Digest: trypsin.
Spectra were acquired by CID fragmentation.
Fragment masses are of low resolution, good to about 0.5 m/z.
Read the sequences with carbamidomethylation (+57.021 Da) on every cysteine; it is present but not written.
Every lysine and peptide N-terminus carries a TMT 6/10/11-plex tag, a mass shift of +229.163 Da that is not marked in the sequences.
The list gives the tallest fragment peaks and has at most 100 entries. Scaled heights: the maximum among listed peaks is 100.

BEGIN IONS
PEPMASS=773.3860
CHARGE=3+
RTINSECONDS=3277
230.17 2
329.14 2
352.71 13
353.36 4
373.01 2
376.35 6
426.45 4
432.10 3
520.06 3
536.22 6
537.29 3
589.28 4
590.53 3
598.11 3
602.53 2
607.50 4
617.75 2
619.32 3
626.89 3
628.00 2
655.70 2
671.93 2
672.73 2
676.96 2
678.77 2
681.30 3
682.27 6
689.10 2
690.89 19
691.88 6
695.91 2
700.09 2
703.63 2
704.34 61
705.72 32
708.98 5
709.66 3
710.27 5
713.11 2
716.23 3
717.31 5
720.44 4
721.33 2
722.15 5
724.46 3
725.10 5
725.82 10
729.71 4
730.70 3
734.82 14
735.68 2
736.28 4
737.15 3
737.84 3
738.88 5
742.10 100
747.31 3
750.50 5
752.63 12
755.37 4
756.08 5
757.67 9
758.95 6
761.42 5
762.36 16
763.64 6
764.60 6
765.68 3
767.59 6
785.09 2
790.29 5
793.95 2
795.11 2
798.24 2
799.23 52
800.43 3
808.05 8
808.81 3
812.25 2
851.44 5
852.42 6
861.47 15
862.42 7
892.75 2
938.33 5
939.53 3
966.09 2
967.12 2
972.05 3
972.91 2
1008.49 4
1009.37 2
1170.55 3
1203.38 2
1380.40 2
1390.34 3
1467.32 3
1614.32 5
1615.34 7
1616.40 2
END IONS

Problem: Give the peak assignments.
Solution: 704.34 y4, 799.23 b13-18(2+), 690.89 b11(2+), 762.36 b6, 861.47 b7, 734.82 b12(2+), 352.71 y4(2+), 725.82 b12-18(2+) or b12-17(2+), 808.05 b13(2+), 862.42 b7 isotope, 536.22 y2, 376.35 y1, 851.44 y5, 1008.49 b8, 589.28 y3-18, 972.05 b16(2+), 1009.37 b8 isotope

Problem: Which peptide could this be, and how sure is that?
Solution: {"ASSSTVVM(ox)QDESFPACK": "99%"}

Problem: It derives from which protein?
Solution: Microtubule-associated protein 1A (MAP1A, P78559, Homo sapiens), residues 2784 to 2800 (other genes whose proteins hold it: 3).

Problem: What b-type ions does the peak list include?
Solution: b6, b7, b8, b11, b12, b13 and b16.